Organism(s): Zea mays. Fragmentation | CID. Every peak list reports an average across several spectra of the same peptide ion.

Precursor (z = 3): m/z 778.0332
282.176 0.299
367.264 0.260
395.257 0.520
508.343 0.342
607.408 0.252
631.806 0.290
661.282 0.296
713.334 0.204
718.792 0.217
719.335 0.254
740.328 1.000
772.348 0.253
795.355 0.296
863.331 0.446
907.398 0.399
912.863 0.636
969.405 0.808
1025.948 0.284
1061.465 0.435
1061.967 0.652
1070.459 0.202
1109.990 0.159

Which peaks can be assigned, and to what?
282.176 = b3+ | 367.264 = a4+ | 395.257 = b4+ | 508.343 = b5+ | 607.408 = b6+ | 631.806 = b11++ | 661.282 = y11++ | 713.334 = b12++ | 718.792 = y12++ | 719.335 = y6+ | 740.328 = y19+++ | 772.348 = prec-NH3+++ | 863.331 = y14++ | 907.398 = y8+ | 912.863 = y15++ | 969.405 = y16++ | 1025.948 = y17++ | 1061.465 = y18++ | 1061.967 = y18++ 13C | 1070.459 = y9+ | 1109.990 = y19++

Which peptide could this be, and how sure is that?
LPAILVC(+57.02)EN(+0.98)NHYGMGTAEWR
Confidence in the match: high
Other candidates: LPAILVC(+57.02)ENN(+0.98)HYGMGTAEWR (very low)
Same sequence; the site is what is uncertain.